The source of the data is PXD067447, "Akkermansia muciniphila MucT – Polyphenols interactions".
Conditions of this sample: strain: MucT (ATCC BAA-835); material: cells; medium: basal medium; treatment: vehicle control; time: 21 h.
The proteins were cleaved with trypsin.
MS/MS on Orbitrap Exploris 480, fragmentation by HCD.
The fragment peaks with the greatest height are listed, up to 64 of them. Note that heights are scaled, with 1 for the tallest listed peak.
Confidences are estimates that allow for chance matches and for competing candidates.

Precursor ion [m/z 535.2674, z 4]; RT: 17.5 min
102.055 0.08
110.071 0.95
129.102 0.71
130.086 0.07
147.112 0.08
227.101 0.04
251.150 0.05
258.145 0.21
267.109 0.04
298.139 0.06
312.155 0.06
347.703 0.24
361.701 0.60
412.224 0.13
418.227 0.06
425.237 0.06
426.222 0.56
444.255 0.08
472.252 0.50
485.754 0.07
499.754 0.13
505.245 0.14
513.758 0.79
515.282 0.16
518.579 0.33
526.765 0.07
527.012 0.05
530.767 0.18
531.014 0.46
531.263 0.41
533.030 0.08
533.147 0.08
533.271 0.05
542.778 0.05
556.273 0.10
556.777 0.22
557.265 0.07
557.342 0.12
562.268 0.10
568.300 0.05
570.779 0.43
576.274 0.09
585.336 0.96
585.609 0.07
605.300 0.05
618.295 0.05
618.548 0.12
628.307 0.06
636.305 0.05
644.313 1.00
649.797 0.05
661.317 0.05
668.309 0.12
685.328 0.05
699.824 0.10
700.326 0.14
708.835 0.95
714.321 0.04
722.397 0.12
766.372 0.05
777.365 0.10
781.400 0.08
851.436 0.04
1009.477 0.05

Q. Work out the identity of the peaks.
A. Imm-E (102.055), Imm-H (110.071), LH internal (251.150), HE internal (267.109), b6^2 (361.701), b7^2 (426.222), a4 (444.255), b4 (472.252), b8^2 (499.754), y9-17^2 (505.245), y9^2 (513.758), y13^3 (518.579), prec-18^4 (530.767), prec-17^4 (531.014), prec-17^4+i (531.263), y14^3 (556.273), b9^2 (556.777), a5 (557.342), y10-17^2 (562.268), y10^2 (570.779), b5 (585.336), b10^2 (605.300), y5 (628.307), y11^2 (644.313), y17^3 (661.317), y6-17 (668.309), y6 (685.328), y12-18^2 (699.824), y12-17^2 (700.326), y12^2 (708.835), b6 (722.397), y13^2 (777.365), b7 (851.436), y9-17 (1009.477)

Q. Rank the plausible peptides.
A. RVSELHEFNPMLGHRGCR, near certain

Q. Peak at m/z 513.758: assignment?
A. m/z 513.758 is assigned as y9^2, that is, the last 9 residues (PMLGHRGCR), charge 2+.

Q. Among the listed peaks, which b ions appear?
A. b4, b5, b6, b7, b8, b9 and b10.

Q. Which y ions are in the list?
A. y5, y6, y9, y10, y11, y12, y13, y14 and y17.